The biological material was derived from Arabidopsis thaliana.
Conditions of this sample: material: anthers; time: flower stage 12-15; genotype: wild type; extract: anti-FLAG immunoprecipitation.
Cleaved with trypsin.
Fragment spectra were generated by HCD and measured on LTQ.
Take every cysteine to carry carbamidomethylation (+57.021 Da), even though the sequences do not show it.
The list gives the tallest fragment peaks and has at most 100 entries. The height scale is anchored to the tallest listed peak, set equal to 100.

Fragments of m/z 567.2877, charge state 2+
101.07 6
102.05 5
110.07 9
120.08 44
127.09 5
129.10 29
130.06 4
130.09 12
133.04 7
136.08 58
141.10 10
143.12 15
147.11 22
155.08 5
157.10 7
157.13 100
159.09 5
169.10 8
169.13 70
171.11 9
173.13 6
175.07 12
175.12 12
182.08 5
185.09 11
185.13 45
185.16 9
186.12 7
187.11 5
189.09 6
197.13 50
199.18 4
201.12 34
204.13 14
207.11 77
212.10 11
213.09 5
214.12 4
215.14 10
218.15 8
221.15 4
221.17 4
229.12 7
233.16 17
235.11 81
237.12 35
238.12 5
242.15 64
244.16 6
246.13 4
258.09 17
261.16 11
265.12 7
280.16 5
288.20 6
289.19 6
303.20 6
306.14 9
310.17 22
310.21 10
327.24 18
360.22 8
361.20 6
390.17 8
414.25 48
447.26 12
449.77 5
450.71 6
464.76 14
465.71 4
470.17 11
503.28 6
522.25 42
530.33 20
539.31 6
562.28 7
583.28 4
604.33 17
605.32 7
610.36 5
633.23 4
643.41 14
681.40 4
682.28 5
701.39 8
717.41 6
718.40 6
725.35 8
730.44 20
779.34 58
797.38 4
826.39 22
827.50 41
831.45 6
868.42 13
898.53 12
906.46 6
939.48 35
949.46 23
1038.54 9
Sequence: AIGLPCPDYK, 99%
Modifications: only the fixed ones
Precursor mass error: +1.9 ppm
Backbone bonds with an ion: 7 of 9
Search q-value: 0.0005
Neutral mass: 1132.561 Da
Order taken from the database: A1-I2, P7-D8
Fragment ions: 129.10 = y1-H2O+, 130.09 = y1-NH3+, 133.04 = imm C(cam), 136.08 = imm Y, 147.11 = y1+, 157.13 = a2+, 185.13 = b2+, 242.15 = b3+, 310.17 = y2+, 390.17 = y6++, 470.17 = int PCPD, 522.25 = y4+, 633.23 = int PCPDY, 682.28 = y5+, 779.34 = y6+